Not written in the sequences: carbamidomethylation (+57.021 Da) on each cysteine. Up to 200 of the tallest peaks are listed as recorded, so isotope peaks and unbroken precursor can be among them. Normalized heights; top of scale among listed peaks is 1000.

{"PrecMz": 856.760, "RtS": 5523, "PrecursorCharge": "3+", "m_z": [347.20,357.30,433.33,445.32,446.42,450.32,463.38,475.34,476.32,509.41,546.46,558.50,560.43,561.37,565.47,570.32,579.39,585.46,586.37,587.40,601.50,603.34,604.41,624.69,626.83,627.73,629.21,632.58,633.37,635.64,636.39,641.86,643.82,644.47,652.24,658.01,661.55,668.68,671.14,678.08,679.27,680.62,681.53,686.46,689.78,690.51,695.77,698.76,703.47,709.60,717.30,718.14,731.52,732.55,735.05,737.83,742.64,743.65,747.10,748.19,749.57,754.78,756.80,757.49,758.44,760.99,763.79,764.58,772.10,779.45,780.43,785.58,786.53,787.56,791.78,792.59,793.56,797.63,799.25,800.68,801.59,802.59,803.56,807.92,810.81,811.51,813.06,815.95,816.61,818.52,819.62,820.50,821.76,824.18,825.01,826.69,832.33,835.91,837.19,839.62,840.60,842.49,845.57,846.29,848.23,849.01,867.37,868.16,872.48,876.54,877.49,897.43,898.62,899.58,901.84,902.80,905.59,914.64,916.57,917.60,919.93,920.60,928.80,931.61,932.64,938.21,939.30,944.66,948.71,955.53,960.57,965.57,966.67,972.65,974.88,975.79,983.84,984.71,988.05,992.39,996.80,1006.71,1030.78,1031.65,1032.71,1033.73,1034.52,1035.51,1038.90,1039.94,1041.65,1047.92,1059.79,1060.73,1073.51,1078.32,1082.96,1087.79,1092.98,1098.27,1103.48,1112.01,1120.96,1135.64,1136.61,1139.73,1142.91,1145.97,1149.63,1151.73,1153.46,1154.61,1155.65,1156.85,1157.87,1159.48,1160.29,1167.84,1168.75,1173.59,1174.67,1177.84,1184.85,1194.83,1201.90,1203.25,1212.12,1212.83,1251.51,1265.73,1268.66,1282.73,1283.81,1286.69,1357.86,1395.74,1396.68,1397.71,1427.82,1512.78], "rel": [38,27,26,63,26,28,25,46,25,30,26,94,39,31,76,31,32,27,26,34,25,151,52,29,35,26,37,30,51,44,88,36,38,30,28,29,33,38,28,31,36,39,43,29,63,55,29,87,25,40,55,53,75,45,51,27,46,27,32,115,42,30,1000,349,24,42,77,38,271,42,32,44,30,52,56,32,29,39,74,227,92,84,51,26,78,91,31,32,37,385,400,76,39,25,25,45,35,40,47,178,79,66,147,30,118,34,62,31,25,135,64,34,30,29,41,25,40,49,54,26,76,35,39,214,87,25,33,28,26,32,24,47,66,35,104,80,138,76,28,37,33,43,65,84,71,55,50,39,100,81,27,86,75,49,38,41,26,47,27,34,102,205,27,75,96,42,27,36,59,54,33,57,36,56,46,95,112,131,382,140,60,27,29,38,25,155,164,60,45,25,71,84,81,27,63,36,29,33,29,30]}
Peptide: GVDNNKDQTYFLNQLSQQQLSK - very high, 99%
PTMs: none; Molecular formula: C110H174N32O39; Theoretical neutral mass: 2567.2616 Da; Share of listed intensity explained: 18%; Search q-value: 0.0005; Organism: Staphylococcus aureus; Measured neutral mass: 2567.258 Da; Residues whose order the peaks leave open: G1-F11, N13-Q14, L20-K22
Identified fragments: 475.34 -> y(4)+ | 603.34 -> y(5)+ | 604.41 -> y(5)+ M+1 | 698.76 -> b(12)++ | 731.52 -> y(6)+ | 732.55 -> y(6)+ M+1 | 818.52 -> y(7)+ | 819.62 -> b(14)++ | 931.61 -> y(8)+ | 932.64 -> y(8)+ M+1 | 983.84 -> b(17)++ | 1047.92 -> b(18)++ | 1112.01 -> b(19)++ | 1173.59 -> y(10)+ | 1174.67 -> y(10)+ M+1 | 1282.73 -> b(11)+ | 1283.81 -> b(11)+ M+1 | 1286.69 -> y(11)+ | 1395.74 -> b(12)+ | 1396.68 -> b(12)+ M+1

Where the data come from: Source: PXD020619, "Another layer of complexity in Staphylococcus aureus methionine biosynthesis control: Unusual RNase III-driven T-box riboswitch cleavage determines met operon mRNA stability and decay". Species: Staphylococcus aureus subsp. aureus str. Newman. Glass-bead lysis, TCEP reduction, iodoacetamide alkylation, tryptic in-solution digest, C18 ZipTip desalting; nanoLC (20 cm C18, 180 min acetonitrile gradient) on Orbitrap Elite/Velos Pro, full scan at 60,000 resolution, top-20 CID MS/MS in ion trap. The protease used was trypsin. Fragmentation technique: CID. MS2 resolution: low (0.5 m/z tolerance).